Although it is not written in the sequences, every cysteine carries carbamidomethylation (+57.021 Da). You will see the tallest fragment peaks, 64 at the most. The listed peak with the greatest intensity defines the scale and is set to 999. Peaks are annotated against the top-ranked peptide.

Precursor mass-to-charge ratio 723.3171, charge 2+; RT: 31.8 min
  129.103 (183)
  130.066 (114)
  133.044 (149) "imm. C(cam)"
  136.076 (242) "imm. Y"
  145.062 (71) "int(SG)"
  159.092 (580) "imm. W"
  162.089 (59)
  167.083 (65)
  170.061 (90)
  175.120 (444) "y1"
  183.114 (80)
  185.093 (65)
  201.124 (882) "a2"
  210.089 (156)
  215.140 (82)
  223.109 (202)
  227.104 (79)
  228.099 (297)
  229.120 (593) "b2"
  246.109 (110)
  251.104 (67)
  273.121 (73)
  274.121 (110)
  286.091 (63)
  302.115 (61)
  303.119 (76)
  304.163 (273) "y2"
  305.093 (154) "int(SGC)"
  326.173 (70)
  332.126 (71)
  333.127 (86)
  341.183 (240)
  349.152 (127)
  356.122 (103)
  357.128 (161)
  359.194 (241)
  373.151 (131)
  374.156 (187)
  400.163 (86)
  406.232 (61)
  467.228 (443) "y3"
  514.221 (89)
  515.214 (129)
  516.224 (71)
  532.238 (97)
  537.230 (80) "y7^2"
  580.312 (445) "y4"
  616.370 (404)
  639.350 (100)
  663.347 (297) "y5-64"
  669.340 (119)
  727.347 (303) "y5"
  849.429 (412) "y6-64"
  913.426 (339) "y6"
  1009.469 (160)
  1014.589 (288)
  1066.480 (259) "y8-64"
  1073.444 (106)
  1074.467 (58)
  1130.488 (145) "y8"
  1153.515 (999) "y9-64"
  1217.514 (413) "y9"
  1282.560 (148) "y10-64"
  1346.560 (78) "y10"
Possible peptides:
- VESGCWM[+15.9949]LYER (0.50)
- VESGCWM[+15.9949]IYER (0.50)
Observed mass: 1444.620 Da

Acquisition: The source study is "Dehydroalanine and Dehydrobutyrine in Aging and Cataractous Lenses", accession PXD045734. Sample origin: Homo sapiens. Recorded for this sample: material: lens fiber cells; extract: urea-insoluble fraction. Proteins were digested with trypsin. The measurements used Q Exactive as the mass spectrometer and HCD for fragmentation.